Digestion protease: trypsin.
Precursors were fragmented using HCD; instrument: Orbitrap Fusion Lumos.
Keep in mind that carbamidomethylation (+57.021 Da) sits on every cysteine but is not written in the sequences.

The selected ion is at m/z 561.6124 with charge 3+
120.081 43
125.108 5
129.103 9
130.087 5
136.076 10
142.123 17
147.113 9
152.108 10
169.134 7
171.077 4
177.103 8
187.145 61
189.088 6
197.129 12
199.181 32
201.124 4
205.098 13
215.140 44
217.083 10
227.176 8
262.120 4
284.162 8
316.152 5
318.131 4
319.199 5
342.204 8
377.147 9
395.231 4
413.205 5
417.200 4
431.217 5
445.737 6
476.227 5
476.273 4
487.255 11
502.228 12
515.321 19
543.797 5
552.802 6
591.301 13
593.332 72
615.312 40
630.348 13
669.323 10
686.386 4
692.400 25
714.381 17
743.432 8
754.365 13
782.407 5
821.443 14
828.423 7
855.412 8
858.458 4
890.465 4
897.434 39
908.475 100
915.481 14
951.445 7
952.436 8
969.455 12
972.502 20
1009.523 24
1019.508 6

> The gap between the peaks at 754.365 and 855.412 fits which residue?
A difference of 101.047 is observed; it matches threonine (T), residue mass 101.048.

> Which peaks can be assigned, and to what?
147.113,y1 +K
476.273,y4 +ESL
591.301,y5 +D
754.365,y6 +Y
855.412,y7 +T
969.455,y8 +N
502.228,b4
615.312,b5 +L
714.381,b6 +V
828.423,b7 +N
129.103,y1-H2O
130.087,y1-NH3
951.445,y8-H2O
952.436,y8-NH3
476.227,y8-H2O^2
686.386,a6
136.076,imm. Y

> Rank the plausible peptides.
SREELVNTYDESLK
Estimated probability: 0.99
Probable second peptide in the scan: FGGDIDPVTAK [z=2] - b2 205.098, b3 262.120, y3 319.199, b4 377.147, y5 515.321, y6 630.348, y7 743.432, y8 858.458, y9 915.481, y10 972.502